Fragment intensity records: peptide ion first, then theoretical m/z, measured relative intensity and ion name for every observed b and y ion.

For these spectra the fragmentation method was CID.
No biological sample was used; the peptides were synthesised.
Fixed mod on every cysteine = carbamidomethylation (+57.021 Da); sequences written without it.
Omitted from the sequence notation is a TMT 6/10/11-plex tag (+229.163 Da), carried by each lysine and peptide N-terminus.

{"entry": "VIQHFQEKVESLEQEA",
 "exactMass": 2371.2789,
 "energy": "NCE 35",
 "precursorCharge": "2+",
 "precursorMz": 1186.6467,
 "peaks": [[442.32, 6, "b2"], [570.38, 5, "b3"], [589.28, 2, "y5"], [631.35, 2, "y9 2+"], [707.44, 1, "b4"], [734.94, 1, "b8 2+"], [759.90, 5, "y11 2+"], [784.47, 5, "b9 2+"], [833.43, 4, "y12 2+"], [848.99, 9, "b10 2+"], [854.51, 7, "b5"], [892.51, 9, "b11 2+"], [904.43, 2, "y8"], [949.05, 14, "b12 2+"], [965.99, 2, "y14 2+"], [982.57, 12, "b6"], [1013.57, 21, "b13 2+"], [1022.53, 6, "y15 2+"], [1077.60, 26, "b14 2+"], [1111.61, 16, "b7"], [1142.12, 100, "b15 2+"], [1261.68, 2, "y9"], [1390.73, 4, "y10"], [1468.87, 4, "b8"], [1518.78, 4, "y11"], [1567.94, 4, "b9"], [1665.85, 2, "y12"], [1696.98, 4, "b10"], [1802.91, 2, "y13"], [1930.97, 1, "y14"]]}

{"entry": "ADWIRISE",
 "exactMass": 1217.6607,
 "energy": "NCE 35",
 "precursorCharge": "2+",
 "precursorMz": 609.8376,
 "peaks": [[235.09, 6, "y2"], [301.21, 9, "b1"], [416.23, 89, "b2"], [436.25, 47, "b5 2+"], [492.80, 7, "b6 2+"], [504.28, 6, "y4"], [536.31, 22, "b7 2+"], [602.31, 16, "b3"], [617.36, 3, "y5"], [715.40, 17, "b4"], [803.44, 100, "y6"], [918.47, 12, "y7"]]}

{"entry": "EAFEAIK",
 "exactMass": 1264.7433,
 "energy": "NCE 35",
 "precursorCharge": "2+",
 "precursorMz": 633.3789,
 "peaks": [[359.21, 75, "b1"], [376.28, 99, "y1"], [430.25, 53, "b2"], [489.36, 45, "y2"], [560.40, 100, "y3"], [577.32, 51, "b3"], [689.44, 52, "y4"], [706.36, 100, "b4"], [777.40, 79, "b5"], [836.51, 74, "y5"], [890.48, 72, "b6"], [907.55, 93, "y6"]]}

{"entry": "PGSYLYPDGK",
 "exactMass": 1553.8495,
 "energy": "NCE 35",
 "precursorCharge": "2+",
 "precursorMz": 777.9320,
 "peaks": [[376.28, 4, "y1"], [384.24, 3, "b2"], [433.30, 100, "y2"], [471.28, 9, "b3"], [548.32, 3, "y3"], [614.82, 3, "y9 2+"], [634.34, 21, "b4"], [645.38, 54, "y4"], [747.42, 43, "b5"], [808.44, 23, "y5"], [910.49, 56, "b6"], [921.52, 13, "y6"], [1084.59, 7, "y7"], [1122.57, 86, "b8"], [1171.62, 3, "y8"], [1179.59, 2, "b9"], [1228.64, 2, "y9"]]}

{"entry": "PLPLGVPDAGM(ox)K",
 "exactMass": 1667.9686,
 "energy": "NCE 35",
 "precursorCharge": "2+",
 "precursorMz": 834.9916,
 "peaks": [[440.31, 86, "b2"], [650.44, 29, "b4"], [651.37, 71, "y4"], [707.47, 29, "b5"], [806.53, 100, "b6"], [863.45, 57, "y6"], [1018.61, 100, "b8"], [1019.54, 57, "y8"], [1229.68, 86, "y10"]]}

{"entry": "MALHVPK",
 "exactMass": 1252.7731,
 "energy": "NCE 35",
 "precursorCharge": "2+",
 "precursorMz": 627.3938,
 "peaks": [[341.70, 2, "b4 2+"], [361.21, 8, "b1"], [376.28, 13, "y1"], [432.25, 16, "b2"], [447.29, 2, "y6 2+"], [473.33, 100, "y2"], [545.33, 28, "b3"], [572.40, 18, "y3"], [682.39, 37, "b4"], [709.46, 15, "y4"], [781.46, 50, "b5"], [822.54, 7, "y5"], [878.51, 1, "b6"], [893.58, 7, "y6"]]}